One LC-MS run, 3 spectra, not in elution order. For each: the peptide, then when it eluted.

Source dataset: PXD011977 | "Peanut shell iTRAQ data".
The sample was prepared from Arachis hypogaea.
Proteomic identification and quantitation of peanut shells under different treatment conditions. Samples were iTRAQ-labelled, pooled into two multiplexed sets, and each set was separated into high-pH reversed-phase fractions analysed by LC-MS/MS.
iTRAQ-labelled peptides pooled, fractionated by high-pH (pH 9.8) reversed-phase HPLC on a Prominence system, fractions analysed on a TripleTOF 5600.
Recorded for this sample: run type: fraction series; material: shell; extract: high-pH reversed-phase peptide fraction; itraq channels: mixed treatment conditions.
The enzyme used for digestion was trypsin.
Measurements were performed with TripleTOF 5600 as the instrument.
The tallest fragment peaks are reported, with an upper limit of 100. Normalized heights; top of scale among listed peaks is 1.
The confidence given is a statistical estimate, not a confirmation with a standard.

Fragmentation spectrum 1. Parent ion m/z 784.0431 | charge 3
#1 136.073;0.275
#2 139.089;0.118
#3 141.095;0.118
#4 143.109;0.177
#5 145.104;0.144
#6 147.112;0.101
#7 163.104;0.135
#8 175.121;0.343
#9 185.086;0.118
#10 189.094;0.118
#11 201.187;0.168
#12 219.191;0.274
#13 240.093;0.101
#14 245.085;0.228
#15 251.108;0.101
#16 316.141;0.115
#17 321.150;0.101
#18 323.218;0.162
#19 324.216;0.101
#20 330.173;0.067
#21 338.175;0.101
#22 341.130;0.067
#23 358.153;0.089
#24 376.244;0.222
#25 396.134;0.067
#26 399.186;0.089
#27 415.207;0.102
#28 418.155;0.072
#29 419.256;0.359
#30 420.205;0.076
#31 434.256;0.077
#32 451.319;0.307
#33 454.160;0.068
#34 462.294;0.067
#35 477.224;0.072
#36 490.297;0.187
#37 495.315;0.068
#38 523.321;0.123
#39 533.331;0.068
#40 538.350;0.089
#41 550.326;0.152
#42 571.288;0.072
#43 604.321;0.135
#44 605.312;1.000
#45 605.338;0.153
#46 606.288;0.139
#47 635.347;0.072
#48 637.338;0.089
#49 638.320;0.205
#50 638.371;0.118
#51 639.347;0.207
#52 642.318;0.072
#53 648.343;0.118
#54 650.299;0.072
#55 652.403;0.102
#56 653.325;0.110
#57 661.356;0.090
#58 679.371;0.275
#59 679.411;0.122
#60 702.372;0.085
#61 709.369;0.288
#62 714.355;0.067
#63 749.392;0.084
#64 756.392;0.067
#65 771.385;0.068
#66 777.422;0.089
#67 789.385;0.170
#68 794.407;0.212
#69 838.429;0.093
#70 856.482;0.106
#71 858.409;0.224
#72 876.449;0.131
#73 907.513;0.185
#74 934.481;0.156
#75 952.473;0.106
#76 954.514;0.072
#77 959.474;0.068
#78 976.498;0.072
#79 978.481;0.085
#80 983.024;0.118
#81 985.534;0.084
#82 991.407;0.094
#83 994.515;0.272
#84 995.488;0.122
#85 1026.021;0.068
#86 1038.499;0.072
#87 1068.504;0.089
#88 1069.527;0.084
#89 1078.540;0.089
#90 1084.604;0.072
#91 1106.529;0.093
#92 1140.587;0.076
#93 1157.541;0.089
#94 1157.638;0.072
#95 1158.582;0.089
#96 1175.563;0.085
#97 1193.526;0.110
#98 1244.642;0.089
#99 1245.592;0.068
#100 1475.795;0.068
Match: (itraq8)-NADPSSTESYSLDEIVYR (prob. 99%)
Marked peaks:
136.073 Y immonium
175.121 y1
321.150 y2-NH3
419.256 b1
462.294 a2
490.297 b2
550.326 y4
605.312 b3
661.356 y5-H2O
679.371 y5
702.372 b4
771.385 b5-H2O
794.407 y6
858.409 b6-H2O
876.449 b6
959.474 b7-H2O
976.498 y8-H2O
994.515 y8
1106.529 b8
1175.563 b9-H2O
tR = 32.7 min

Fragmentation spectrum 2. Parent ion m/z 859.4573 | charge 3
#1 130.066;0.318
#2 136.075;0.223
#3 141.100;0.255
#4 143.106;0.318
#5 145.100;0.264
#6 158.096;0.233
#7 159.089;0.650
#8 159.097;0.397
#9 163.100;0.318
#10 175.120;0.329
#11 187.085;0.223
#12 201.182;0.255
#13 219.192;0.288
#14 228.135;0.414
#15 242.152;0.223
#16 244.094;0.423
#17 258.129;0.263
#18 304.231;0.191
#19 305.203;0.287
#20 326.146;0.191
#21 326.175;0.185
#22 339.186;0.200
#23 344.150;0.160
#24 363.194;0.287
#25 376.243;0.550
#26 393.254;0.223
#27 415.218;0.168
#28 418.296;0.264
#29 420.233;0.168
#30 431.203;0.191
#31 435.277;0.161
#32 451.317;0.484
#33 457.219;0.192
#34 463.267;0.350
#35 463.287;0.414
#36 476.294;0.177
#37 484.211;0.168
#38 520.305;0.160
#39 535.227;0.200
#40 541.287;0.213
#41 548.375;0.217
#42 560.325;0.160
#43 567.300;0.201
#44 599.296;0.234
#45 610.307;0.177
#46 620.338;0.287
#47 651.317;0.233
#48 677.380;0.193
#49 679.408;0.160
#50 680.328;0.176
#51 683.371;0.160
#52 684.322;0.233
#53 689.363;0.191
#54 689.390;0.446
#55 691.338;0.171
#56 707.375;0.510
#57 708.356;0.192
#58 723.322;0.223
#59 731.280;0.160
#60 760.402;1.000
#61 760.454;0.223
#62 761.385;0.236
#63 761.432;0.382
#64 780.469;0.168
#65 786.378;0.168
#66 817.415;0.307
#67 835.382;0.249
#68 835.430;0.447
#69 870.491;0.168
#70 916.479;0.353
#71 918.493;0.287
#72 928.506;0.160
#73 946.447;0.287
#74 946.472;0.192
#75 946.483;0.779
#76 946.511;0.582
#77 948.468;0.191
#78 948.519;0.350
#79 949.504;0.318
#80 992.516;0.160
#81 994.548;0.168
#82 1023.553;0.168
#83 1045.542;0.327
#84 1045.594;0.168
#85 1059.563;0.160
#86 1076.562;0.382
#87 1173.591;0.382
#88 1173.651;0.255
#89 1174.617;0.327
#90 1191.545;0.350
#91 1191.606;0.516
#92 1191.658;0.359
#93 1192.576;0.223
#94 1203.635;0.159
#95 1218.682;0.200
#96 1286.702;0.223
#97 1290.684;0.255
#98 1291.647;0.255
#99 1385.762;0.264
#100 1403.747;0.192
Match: (itraq8)-ASPEAWVQLVN(deam)QLQSGSLSTR (prob. 95%)
Marked peaks:
159.089 W immonium
175.120 y1
363.194 y3
376.243 b1
463.287 b2
560.325 b3
620.338 y6
689.363 y7-H2O
689.390 b4
707.375 y7
760.402 b5
817.415 y8-H2O
835.430 y8
918.493 a6
946.483 b6
948.519 y9
1045.542 b7
1059.563 y10-NH3
1076.562 y10
1173.591 y11-H2O
1191.606 y11
1286.702 b9
1290.684 y12
1385.762 b10
1403.747 y13
tR = 46.1 min

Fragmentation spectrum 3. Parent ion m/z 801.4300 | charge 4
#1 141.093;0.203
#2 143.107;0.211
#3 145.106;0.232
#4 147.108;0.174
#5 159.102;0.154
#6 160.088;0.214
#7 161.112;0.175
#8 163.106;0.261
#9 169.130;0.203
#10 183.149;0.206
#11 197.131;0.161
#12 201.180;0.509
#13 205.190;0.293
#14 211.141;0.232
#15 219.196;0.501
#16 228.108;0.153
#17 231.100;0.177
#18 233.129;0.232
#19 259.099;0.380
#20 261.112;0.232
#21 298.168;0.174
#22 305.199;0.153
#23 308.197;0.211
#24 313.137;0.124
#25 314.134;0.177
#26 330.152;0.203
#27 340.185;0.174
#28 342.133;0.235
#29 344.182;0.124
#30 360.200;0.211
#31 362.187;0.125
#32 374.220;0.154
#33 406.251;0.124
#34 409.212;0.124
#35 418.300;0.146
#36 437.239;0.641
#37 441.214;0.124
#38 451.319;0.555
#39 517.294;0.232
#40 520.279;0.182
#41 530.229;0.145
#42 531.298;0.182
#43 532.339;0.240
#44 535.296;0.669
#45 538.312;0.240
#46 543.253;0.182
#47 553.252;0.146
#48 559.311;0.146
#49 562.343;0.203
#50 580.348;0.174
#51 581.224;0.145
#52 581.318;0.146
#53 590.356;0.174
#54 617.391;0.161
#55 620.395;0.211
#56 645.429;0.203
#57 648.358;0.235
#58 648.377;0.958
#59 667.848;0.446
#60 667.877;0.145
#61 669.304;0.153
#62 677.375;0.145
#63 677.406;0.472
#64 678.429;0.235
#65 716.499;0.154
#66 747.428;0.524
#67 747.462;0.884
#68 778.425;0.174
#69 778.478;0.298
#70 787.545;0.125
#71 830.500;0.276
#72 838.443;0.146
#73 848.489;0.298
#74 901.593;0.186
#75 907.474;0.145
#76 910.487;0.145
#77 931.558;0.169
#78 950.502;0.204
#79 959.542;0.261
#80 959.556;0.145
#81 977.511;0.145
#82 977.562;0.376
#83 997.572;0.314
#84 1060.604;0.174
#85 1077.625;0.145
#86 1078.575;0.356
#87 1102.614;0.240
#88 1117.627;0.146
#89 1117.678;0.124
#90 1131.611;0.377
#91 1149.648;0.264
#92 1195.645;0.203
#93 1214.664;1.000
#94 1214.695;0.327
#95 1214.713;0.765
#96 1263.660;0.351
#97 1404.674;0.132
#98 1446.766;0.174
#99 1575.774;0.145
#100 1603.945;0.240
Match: (itraq8)-TEIVTETANAEETVPVPPIETPEK(itraq8) (prob. 99%)
Marked peaks:
340.185 internal PIE
406.251 b1
451.319 y1
517.294 b2-H2O
535.296 b2
559.311 y7^2+
562.343 y2-H2O
580.348 y2
620.395 a3
648.377 b3
677.406 y3
747.462 b4
830.500 b5-H2O
848.489 b5
959.542 b6-H2O
977.562 b6
1078.575 b7
1117.627 y7
1131.611 b8-H2O
1149.648 b8
1214.695 y8
1263.660 b9
1575.774 b12-NH3
tR = 38.2 min